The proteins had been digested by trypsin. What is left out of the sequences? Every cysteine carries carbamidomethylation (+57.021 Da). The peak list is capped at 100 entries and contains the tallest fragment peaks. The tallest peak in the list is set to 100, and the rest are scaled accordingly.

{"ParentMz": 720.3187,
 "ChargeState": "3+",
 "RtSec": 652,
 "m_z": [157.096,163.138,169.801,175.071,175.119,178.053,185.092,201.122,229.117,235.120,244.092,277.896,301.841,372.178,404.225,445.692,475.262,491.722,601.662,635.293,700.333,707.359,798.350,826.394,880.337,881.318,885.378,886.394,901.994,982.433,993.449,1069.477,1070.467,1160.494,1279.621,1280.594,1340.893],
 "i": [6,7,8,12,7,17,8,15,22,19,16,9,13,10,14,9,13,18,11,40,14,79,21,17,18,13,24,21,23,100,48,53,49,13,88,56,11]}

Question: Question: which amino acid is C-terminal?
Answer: Arginine, symbol R.

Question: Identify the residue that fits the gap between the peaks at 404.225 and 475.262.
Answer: The gap equals 71.037 and corresponds to alanine (A), which has a residue mass of 71.037.

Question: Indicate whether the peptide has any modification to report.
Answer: No.

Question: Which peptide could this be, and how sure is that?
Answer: SSSSCPHHPLSPSYCAGTAR
Est. probability: 99%

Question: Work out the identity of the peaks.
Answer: internal SP-CO (157.096); b2 (175.071); y1 (175.119); internal SP (185.092); internal LS (201.122); internal PH (235.120); b3-H2O (244.092); internal PHH (372.178); y4 (404.225); y5 (475.262); y9^2+ (491.722); y6 (635.293); y13-NH3^2+ (700.333); y7 (798.350); b8 (880.337); y8 (885.378); y9 (982.433); y10 (1069.477); y12 (1279.621)

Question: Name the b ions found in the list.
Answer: b2 and b8.